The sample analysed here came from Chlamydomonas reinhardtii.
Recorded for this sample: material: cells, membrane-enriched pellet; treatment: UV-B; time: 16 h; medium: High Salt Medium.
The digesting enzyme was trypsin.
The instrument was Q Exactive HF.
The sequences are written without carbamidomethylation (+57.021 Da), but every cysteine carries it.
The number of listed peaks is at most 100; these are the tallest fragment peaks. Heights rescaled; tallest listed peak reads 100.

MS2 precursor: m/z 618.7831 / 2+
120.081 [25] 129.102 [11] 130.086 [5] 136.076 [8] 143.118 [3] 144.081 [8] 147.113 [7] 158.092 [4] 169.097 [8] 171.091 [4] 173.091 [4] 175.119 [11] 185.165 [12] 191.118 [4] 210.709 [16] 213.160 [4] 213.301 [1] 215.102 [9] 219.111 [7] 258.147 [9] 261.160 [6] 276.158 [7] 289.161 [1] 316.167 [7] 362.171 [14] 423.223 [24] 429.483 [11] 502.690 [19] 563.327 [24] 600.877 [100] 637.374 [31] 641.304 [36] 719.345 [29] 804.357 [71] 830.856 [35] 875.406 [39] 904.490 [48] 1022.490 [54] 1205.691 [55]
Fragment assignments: 804.357 y6, 875.406 y7, 641.304 y5, 120.081 Imm-F, 423.223 y3, 362.171 b3, 129.102 y1-18, 258.147 y2-18, 215.102 b2, 136.076 Imm-Y, 276.158 y2, 147.113 y1, 130.086 y1-17
Shortlist:
* VDFAYSMFEK, very strong
Mods: none | Calculated monoisotopic mass: 1235.5533 Da | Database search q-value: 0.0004